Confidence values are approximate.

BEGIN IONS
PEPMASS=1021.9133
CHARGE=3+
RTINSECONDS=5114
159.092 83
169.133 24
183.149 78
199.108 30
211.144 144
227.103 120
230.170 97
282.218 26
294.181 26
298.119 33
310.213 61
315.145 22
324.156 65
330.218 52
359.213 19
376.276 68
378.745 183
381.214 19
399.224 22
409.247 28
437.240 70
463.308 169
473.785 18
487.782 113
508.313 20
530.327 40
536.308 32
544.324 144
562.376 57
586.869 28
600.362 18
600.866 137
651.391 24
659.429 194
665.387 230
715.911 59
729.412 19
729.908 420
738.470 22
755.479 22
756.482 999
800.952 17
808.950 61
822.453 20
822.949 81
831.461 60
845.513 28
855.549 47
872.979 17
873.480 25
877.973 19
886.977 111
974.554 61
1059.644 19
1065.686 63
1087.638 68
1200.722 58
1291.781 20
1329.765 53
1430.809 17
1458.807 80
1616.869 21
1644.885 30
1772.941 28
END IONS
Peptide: (+229.16)-EK(+229.16)EELIEEWQPEPLVPPVSK(+229.16)
Conf.: almost certain
Elemental formula: C133[13C]12H230N27[15N]3O41
Calculated monoisotopic mass: 3062.7148 Da
Precursor error: +1.1 ppm
Cleavages seen: 16 of 19
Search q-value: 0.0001
From protein: Serine palmitoyltransferase 1 (Sptlc1, O35704)
Residues: 56-75
Ions assigned:
ion	m/z
imm(W)	159.092
internal-PL-CO	183.149
internal-PE-CO	199.108
internal-PL	211.144
internal-PE	227.103
cleaved tag	230.170
internal-VPP	294.181
internal-PLV	310.213
internal-WQ	315.145
internal-PEP	324.156
y4 2+	330.218
b1	359.213
y1	376.276
y5 2+	378.745
internal-PPVS	381.214
internal-PEPL	437.240
y2	463.308
b4 2+	487.782
internal-PEPLV	536.308
b5 2+	544.324
y3	562.376
b6 2+	600.866
y4	659.429
b7 2+	665.387
b8 2+	729.908
y5-H2O	738.470
y5	756.482
b9 2+	822.949
b3	845.513
y6	855.549
b10-H2O 2+	877.973
b10 2+	886.977
b4	974.554
a5	1059.644
y8	1065.686
b5	1087.638
b6	1200.722
y10	1291.781
b7	1329.765
a8	1430.809
b8	1458.807
b9	1644.885
b10	1772.941

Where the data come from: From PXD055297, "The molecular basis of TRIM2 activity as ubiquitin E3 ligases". The study covers Homo sapiens and Mus musculus. The digest was prepared with trypsin. Acquired with HCD fragmentation.